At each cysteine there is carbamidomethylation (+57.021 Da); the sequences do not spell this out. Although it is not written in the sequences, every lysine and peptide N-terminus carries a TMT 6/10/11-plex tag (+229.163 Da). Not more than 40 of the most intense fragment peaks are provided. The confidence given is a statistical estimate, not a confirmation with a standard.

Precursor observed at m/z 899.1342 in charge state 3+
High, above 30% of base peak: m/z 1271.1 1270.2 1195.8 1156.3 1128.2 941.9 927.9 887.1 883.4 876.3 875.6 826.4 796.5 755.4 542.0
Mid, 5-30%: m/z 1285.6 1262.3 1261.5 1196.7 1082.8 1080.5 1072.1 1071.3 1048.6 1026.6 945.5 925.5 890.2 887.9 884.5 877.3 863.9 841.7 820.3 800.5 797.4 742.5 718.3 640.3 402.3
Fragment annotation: [(640.3, "y6"), (796.5, "y8 +GV"), (925.5, "y9 +E"), (1285.6, "y13"), (1071.3, "y21++"), (755.4, "b5"), (883.4, "b6 +Q"), (1082.8, "b8 +QA"), (542.0, "b8++"), (1195.8, "b9 +L"), (1072.1, "b19++"), (1261.5, "b23++"), (884.5, "b6 isotope"), (1196.7, "b9 isotope")]
Best match: DLPTVQQALQSGSSEEGVSAVAHR
Confidence: 0.90
Formula: C110[13C]4H188N33[15N]O41
Explained intensity: 34%
Protein: V-type proton ATPase subunit a (Tcirg1, Q91W06)
Residues: 329-352
Neutral mass: 2694.381 Da

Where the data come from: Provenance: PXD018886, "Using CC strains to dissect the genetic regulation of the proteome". This sample is of Mus musculus origin. Recorded for this sample: material: liver; strain: Collaborative Cross inbred strains (mixed); mixed: 10 Collaborative Cross mice of both sexes plus pooled reference channel. Proteins were cut into peptides with trypsin. Mass spectrometer Orbitrap Fusion Lumos, fragmentation CID. Fragment tolerance: 0.5 m/z.